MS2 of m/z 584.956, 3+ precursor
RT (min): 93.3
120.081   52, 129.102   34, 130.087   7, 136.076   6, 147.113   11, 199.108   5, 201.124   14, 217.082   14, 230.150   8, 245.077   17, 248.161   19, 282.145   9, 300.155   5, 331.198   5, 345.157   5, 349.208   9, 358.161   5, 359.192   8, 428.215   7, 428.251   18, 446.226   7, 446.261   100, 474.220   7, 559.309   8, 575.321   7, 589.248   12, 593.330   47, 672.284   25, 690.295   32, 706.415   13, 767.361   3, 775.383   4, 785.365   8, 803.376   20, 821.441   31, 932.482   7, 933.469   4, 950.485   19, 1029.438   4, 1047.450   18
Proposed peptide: DEKTDTLEDLFPTTK
P(correct): 99%
Alternatives: nothing close
Chemical formula: C76H121N17O30
Share of listed intensity explained: 93%
Backbone bonds with an ion: 12 of 14
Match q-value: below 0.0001
Taxon: Homo sapiens
Neutral mass: 1751.846 Da
Residues the ladder does not order: D1-E2, K3-T4
Peak labels:
120.081   52 Imm-F, 129.102   34 y(1)-H2O+, 130.087   7 y(1)-NH3+, 136.076   6 ?, 147.113   11 y(1)+, 199.108   5 int PT, 201.124   14 ?, 217.082   14 a(2)+, 230.150   8 y(2)-H2O+, 245.077   17 b(2)+, 248.161   19 y(2)+, 282.145   9 int PTT-H2O, 300.155   5 int PTT, 331.198   5 y(3)-H2O+, 345.157   5 ?, 349.208   9 y(3)+, 358.161   5 int LED, 359.192   8 int EKT, 428.215   7 ?, 428.251   18 y(4)-H2O+, 446.226   7 a(4)+, 446.261   100 y(4)+, 474.220   7 b(4)+, 559.309   8 ?, 575.321   7 y(5)-H2O+, 589.248   12 b(5)+, 593.330   47 y(5)+, 672.284   25 b(6)-H2O+, 690.295   32 b(6)+, 706.415   13 y(6)+, 767.361   3 ?, 775.383   4 a(7)+, 785.365   8 b(7)-H2O+, 803.376   20 b(7)+, 821.441   31 y(7)+, 932.482   7 y(8)-H2O+, 933.469   4 ?, 950.485   19 y(8)+, 1029.438   4 b(9)-H2O+, 1047.450   18 b(9)+

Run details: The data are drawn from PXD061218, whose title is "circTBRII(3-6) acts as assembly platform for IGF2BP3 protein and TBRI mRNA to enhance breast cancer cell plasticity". Taxon: Homo sapiens. Experimental condition: strain: MDA-MB-231; material: cell lysate; extract: RNA pull-down with biotinylated antisense probe, on-bead tryptic digest. Digestion of the proteins employed trypsin. The mass spectrometer used was Orbitrap Exploris 480, with HCD as the fragmentation method.